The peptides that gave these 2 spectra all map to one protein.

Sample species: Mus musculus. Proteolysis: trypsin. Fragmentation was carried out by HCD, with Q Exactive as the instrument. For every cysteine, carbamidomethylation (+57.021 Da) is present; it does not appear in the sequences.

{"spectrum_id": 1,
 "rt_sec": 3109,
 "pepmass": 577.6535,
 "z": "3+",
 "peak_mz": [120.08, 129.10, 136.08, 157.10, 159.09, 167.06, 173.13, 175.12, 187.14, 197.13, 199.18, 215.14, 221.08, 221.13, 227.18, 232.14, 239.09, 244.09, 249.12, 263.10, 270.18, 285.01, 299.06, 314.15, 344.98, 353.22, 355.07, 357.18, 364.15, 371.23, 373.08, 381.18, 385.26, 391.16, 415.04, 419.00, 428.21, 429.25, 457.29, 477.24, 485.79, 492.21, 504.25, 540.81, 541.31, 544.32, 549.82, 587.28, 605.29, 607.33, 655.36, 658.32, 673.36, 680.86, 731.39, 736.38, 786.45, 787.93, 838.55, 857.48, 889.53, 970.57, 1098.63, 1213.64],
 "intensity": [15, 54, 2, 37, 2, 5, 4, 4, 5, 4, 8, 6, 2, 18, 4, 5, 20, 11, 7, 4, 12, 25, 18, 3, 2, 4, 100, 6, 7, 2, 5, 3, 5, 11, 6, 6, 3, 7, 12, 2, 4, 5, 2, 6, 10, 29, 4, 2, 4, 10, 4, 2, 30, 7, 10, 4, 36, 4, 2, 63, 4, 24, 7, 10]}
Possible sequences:
* [Carbamyl]-ILTFDQLALESPKGR, good, 85%
Marked peaks:
175.12	y(1) +R
232.14	y(2) +G
457.29	y(4) +PK
544.32	y(5) +S
673.36	y(6) +E
786.45	y(7) +L
857.48	y(8) +A
970.57	y(9) +L
485.79	y(9)++
1098.63	y(10) +Q
549.82	y(10)++
1213.64	y(11) +D
607.33	y(11)++
680.86	y(12)++ +F
731.39	y(13)++ +T
787.93	y(14)++ +L
157.10	b(1) +[Carbamyl]-I
270.18	b(2) +L
371.23	b(3) +T
655.36	y(6)-H2O
540.81	y(10)-H2O++
541.31	y(10)-NH3++
353.22	b(3)-H2O
129.10	a(1)
187.14	internal LT-CO
197.13	internal LT-H2O
215.14	internal LT
221.13	internal TF-CO
244.09	internal DQ
249.12	internal TF
263.10	internal FD
357.18	internal DQL
364.15	internal TFD
391.16	internal FDQ
428.21	internal DQLA
492.21	internal TFDQ
504.25	internal FDQL
120.08	immonium F

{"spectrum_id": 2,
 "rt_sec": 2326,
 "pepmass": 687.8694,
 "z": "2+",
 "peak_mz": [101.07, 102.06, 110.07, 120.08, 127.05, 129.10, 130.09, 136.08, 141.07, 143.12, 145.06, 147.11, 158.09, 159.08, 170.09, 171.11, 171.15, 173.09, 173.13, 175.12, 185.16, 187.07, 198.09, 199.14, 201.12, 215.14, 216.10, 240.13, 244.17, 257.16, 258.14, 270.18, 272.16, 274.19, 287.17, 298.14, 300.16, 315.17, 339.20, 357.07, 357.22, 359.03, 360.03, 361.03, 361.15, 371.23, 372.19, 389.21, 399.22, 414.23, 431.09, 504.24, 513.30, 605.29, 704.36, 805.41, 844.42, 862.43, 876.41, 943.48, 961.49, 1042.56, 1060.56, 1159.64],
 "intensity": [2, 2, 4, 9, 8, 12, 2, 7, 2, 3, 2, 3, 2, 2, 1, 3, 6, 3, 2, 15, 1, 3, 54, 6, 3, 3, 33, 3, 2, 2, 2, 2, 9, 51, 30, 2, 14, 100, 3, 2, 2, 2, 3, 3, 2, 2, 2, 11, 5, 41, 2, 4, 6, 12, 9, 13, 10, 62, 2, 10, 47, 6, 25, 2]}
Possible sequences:
* [Carbamyl]-TAVVVGTVTDDVR, good, 90%
Marked peaks:
175.12	y(1) +R
274.19	y(2) +V
389.21	y(3) +D
504.24	y(4) +D
605.29	y(5) +T
704.36	y(6) +V
805.41	y(7) +T
862.43	y(8) +G
961.49	y(9) +V
1060.56	y(10) +V
1159.64	y(11) +V
145.06	b(1) +[Carbamyl]-T
216.10	b(2) +A
315.17	b(3) +V
414.23	b(4) +V
513.30	b(5) +V
158.09	y(1)-NH3
257.16	y(2)-NH3
372.19	y(3)-NH3
844.42	y(8)-H2O
943.48	y(9)-H2O
1042.56	y(10)-H2O
198.09	b(2)-H2O
287.17	a(3)
141.07	internal GT-H2O
143.12	internal AV-CO
159.08	internal GT
171.11	internal AV
171.15	internal VV-CO
173.13	internal TV-CO
199.14	internal VV
201.12	internal TV
240.13	internal VGT-H2O
258.14	internal VGT
270.18	internal AVV
357.22	internal VVGT

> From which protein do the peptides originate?
Large ribosomal subunit protein eL18 (Rpl18, P35980).

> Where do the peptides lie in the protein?
TAVVVGTVTDDVR (79-91), ILTFDQLALESPKGR (120-134).

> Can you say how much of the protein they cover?
15% (28 of 188 residues).